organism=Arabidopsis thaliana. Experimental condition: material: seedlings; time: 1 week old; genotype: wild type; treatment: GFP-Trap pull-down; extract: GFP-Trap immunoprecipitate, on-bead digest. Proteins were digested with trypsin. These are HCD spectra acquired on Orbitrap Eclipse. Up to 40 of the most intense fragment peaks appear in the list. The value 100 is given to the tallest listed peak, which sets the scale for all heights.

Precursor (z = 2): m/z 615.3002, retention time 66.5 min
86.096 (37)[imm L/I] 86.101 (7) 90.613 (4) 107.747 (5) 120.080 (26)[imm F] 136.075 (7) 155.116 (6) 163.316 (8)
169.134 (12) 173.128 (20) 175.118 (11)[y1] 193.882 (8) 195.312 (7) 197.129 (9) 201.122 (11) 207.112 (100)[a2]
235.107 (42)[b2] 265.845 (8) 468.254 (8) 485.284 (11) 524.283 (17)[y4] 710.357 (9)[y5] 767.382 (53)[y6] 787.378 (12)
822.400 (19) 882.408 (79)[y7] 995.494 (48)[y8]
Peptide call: SFIDGWTTFR (confidence 0.99)
Monoisotopic mass: 1228.5877 Da
Precursor mass error: -1.5 ppm
Share of listed intensity explained: 72%
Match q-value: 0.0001
Measured neutral mass: 1228.586 Da